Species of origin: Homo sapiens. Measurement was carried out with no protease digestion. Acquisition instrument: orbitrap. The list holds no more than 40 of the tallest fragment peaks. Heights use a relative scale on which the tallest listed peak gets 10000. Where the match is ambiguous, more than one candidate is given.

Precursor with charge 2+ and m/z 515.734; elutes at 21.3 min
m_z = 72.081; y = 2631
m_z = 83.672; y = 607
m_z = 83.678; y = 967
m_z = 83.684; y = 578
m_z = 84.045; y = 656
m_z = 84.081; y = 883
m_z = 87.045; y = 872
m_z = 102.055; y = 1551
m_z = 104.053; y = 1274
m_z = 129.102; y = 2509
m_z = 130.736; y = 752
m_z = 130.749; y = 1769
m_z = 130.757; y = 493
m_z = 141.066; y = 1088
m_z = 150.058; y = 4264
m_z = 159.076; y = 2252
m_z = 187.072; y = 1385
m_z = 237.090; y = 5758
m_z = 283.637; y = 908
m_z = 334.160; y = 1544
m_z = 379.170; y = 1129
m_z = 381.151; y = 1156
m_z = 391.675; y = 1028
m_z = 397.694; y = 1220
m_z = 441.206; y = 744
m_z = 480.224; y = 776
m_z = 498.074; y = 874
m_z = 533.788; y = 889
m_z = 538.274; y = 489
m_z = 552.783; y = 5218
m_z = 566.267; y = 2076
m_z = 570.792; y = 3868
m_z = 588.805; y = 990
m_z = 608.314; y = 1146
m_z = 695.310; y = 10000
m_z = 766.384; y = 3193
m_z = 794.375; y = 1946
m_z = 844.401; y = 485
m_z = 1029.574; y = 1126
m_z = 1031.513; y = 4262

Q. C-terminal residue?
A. That is methionine (M).

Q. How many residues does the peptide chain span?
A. The peptide has 9 residues.

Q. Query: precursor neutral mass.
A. M = (m/z − 1.00728) × 2 = 1029.453 Da.

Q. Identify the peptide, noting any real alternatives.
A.
1. GEKNHEVSM (prob. 0.99)

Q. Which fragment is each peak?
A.
m/z 150.058: y1
m/z 237.090: y2
m/z 844.401: y7
m/z 187.072: b2
m/z 566.267: b5
m/z 283.637: b5++
m/z 695.310: b6
m/z 794.375: b7
m/z 397.694: b7++
m/z 441.206: b8++
m/z 159.076: a2
m/z 538.274: a5
m/z 766.384: a7
m/z 381.151: internal-NHE
m/z 480.224: internal-NHEV
m/z 72.081: imm V
m/z 84.045: imm E-H2O
m/z 84.081: imm K-NH3
m/z 102.055: imm E
m/z 104.053: imm M

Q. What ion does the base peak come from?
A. Peak at m/z 695.310, assigned b6: the first 6 residues (GEKNHE), charge 1+.

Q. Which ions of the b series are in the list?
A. b2, b5, b6, b7 and b8.